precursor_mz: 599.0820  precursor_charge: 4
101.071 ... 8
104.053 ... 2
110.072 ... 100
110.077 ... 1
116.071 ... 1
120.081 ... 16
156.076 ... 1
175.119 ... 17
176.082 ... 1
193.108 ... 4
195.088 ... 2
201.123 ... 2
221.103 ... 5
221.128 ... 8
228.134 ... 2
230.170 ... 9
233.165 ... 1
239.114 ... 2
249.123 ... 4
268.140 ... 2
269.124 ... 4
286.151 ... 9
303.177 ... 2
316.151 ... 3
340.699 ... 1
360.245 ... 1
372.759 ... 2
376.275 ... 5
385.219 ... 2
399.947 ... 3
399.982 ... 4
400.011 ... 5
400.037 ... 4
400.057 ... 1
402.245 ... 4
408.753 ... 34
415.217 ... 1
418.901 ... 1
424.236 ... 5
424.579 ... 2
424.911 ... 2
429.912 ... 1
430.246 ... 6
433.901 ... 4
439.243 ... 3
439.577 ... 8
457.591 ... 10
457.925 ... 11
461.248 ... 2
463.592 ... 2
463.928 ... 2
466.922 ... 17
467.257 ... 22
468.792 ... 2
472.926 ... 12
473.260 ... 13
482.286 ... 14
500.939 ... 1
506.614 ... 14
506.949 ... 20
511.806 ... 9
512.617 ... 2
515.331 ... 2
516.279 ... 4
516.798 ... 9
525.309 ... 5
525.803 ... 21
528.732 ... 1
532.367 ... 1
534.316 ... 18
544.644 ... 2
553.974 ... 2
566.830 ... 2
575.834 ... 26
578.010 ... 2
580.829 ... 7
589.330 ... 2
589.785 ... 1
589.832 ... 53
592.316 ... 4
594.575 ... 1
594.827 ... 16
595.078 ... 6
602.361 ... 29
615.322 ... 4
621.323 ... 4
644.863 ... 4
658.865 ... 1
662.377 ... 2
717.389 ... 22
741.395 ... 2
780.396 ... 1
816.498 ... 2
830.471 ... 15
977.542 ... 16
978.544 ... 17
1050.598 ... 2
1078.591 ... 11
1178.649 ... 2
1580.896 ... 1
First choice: (+229.16)-K(+229.16)GGDFSQHTFIDSLVQR (almost certain)
Modified residues: a TMT 6/10/11-plex tag on the N-terminus and a TMT 6/10/11-plex tag on K1 | Theoretical neutral mass: 2392.2905 Da | Precursor error: +3.5 ppm | Matched intensity: 64% | Bond coverage: 13 of 16 | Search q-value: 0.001 | Protein: Cytochrome P450 20A1 (Cyp20a1, Q6P7D4) | Protein's organism: Rattus norvegicus | Residues whose order the peaks leave open: K1-D4
Interpreted peaks: 101.071: imm(Q), 110.072: imm(H), 120.081: imm(F), 175.119: y1, 201.123: int(SL), 221.103: int(HT-H2O), 221.128: int(TF-CO), 228.134: int(VQ), 230.170: intact tag, 239.114: int(HT), 249.123: int(TF), 286.151: y2-NH3, 303.177: y2, 316.151: int(IDS), 385.219: y3-NH3, 402.245: y3, 408.753: b4++, 415.217: int(DSLV), 439.243: b8+++, 472.926: b9+++, 473.260: b9+++ isotope, 482.286: b5++, 515.331: y4, 516.798: b6-H2O++, 525.803: b6++, 580.829: b7-H2O++, 589.832: b7++, 594.575: p-H2O++++, 594.827: p-NH3++++, 595.078: p-NH3++++ isotope, 602.361: y5, 717.389: y6, 780.396: y13-H2O++, 816.498: b4, 830.471: y7, 977.542: y8, 978.544: y8 isotope, 1050.598: b6, 1078.591: y9, 1178.649: b7

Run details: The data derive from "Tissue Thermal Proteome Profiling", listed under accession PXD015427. The biological material was derived from Rattus norvegicus. Protease for the digest: trypsin. Peptides were fragmented with HCD and the spectra were recorded on Q Exactive.